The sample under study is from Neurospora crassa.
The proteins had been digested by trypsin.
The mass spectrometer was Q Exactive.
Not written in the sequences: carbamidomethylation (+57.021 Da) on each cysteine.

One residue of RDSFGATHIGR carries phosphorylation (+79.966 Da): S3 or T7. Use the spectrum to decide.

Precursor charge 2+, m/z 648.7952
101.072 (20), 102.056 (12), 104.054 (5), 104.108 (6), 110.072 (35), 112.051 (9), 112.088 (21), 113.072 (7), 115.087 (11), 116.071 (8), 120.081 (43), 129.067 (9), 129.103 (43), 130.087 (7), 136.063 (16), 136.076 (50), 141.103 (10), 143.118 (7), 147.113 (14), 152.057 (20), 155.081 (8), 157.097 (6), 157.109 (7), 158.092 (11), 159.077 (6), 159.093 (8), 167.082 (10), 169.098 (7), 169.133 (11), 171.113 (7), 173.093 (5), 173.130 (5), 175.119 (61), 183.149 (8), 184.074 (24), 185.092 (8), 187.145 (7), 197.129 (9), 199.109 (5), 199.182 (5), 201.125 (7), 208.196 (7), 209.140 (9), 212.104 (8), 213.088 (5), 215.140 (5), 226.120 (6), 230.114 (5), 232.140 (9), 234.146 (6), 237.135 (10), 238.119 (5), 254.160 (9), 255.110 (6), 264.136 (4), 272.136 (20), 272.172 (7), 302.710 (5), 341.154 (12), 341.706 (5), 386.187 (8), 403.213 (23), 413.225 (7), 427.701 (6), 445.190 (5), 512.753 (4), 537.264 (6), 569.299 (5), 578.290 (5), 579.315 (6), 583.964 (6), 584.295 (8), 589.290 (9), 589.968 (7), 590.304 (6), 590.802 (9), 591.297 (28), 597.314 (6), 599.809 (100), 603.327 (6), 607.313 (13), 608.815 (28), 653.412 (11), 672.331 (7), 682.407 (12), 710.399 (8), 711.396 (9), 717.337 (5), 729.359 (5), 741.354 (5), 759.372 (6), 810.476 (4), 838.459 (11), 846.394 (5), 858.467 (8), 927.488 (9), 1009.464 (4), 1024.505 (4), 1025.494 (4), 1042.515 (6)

S3, not T7, is consistent with y7 at 711.396 and y8 at 858.467. The modification is assigned to S3: RDS(ph)FGATHIGR.

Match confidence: 0.98
Ion assignments:
m/z 175.119: y1
m/z 232.140: y2
m/z 711.396: y7
m/z 858.467: y8
m/z 272.136: b2
m/z 157.109: y1-H2O
m/z 158.092: y1-NH3
m/z 927.488: y9-H3PO4
m/z 1042.515: y10-H3PO4
m/z 255.110: b2-NH3
m/z 341.154: b3-H3PO4
m/z 717.337: b7-H3PO4
m/z 427.701: b8-H3PO4^2
m/z 1024.505: b10-H3PO4
m/z 512.753: b10-H3PO4^2
m/z 599.809: precursor-H3PO4^2
m/z 212.104: GAT-H2O internal
m/z 230.114: GAT internal
m/z 110.072: imm(H)
m/z 112.088: imm(R-NH3)
m/z 120.081: imm(F)